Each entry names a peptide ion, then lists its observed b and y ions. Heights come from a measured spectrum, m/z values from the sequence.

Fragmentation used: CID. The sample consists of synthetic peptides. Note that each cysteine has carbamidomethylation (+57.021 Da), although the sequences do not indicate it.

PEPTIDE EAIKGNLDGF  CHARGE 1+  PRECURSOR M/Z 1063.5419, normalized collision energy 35
  mz:314.171 ab:0.02 "b3"
  mz:442.266 ab:0.04 "b4"
  mz:499.287 ab:0.06 "b5"
  mz:613.330 ab:0.15 "b6"
  mz:622.283 ab:0.08 "y6"
  mz:726.414 ab:0.31 "b7"
  mz:750.378 ab:0.98 "y7"
  mz:841.441 ab:1.00 "b8"
  mz:863.462 ab:0.47 "y8"
  mz:898.463 ab:0.18 "b9"
  mz:934.499 ab:0.14 "y9"

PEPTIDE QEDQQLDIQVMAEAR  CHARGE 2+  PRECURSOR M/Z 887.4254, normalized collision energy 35
  mz:373.135 ab:0.05 "b3"
  mz:375.199 ab:0.16 "y3"
  mz:402.705 ab:0.04 "y7 2+"
  mz:446.236 ab:0.29 "y4"
  mz:501.194 ab:0.09 "b4"
  mz:573.303 ab:0.04 "y10 2+"
  mz:577.276 ab:0.73 "y5"
  mz:629.253 ab:0.07 "b5"
  mz:637.332 ab:0.02 "y11 2+"
  mz:676.345 ab:0.43 "y6"
  mz:701.361 ab:0.07 "y12 2+"
  mz:742.337 ab:0.16 "b6"
  mz:758.875 ab:0.11 "y13 2+"
  mz:804.403 ab:0.84 "y7"
  mz:823.396 ab:0.45 "y14 2+"
  mz:857.364 ab:0.27 "b7"
  mz:917.487 ab:0.43 "y8"
  mz:970.448 ab:0.23 "b8"
  mz:1032.514 ab:1.00 "y9"
  mz:1098.506 ab:0.12 "b9"
  mz:1145.598 ab:0.66 "y10"
  mz:1197.575 ab:0.16 "b10"
  mz:1273.657 ab:0.30 "y11"
  mz:1328.615 ab:0.12 "b11"
  mz:1399.652 ab:0.14 "b12"
  mz:1401.715 ab:0.05 "y12"
  mz:1516.742 ab:0.14 "y13"
  mz:1528.695 ab:0.05 "b13"
  mz:1599.732 ab:0.07 "b14"

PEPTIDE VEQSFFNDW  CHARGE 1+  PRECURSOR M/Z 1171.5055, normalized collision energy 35
  mz:357.177 ab:0.03 "b3"
  mz:434.167 ab:0.03 "y3"
  mz:444.209 ab:0.02 "b4"
  mz:581.235 ab:0.11 "y4"
  mz:591.277 ab:0.23 "b5"
  mz:728.304 ab:0.20 "y5"
  mz:738.346 ab:0.33 "b6"
  mz:815.336 ab:0.20 "y6"
  mz:852.389 ab:0.23 "b7"
  mz:943.394 ab:0.34 "y7"
  mz:967.416 ab:1.00 "b8"

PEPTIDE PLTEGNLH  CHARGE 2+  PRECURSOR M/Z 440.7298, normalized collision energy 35
  mz:156.077 ab:0.13 "y1"
  mz:211.144 ab:0.27 "b2"
  mz:269.161 ab:0.05 "y2"
  mz:312.192 ab:0.09 "b3"
  mz:335.661 ab:0.01 "y6 2+"
  mz:383.204 ab:0.04 "y3"
  mz:392.203 ab:0.01 "y7 2+"
  mz:498.256 ab:0.01 "b5"
  mz:569.268 ab:0.13 "y5"
  mz:612.299 ab:0.03 "b6"
  mz:670.315 ab:1.00 "y6"
  mz:725.383 ab:0.07 "b7"
  mz:783.400 ab:0.09 "y7"

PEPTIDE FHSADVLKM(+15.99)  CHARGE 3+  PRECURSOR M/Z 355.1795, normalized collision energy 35
  mz:166.053 ab:0.05 "y1"
  mz:204.120 ab:0.14 "y3 2+"
  mz:253.654 ab:0.19 "y4 2+"
  mz:279.619 ab:0.23 "b5 2+"
  mz:285.135 ab:0.01 "b2"
  mz:294.148 ab:0.38 "y2"
  mz:311.167 ab:0.06 "y5 2+"
  mz:329.153 ab:0.54 "b6 2+"
  mz:346.686 ab:0.10 "y6 2+"
  mz:372.167 ab:0.05 "b3"
  mz:385.695 ab:0.12 "b7 2+"
  mz:407.232 ab:1.00 "y3"
  mz:443.204 ab:0.04 "b4"
  mz:449.743 ab:0.03 "b8 2+"
  mz:458.731 ab:0.02 "y8 2+"
  mz:506.301 ab:0.15 "y4"
  mz:558.231 ab:0.37 "b5"
  mz:657.299 ab:0.15 "b6"

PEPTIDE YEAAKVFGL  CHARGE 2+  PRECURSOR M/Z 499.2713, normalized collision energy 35
  mz:189.123 ab:0.04 "y2"
  mz:293.113 ab:0.50 "b2"
  mz:336.192 ab:0.04 "y3"
  mz:364.150 ab:0.09 "b3"
  mz:433.724 ab:0.06 "b8 2+"
  mz:435.260 ab:0.08 "y4"
  mz:563.355 ab:0.09 "y5"
  mz:634.392 ab:0.14 "y6"
  mz:662.351 ab:0.06 "b6"
  mz:705.429 ab:1.00 "y7"
  mz:809.419 ab:0.09 "b7"
  mz:834.472 ab:0.03 "y8"
  mz:866.441 ab:0.04 "b8"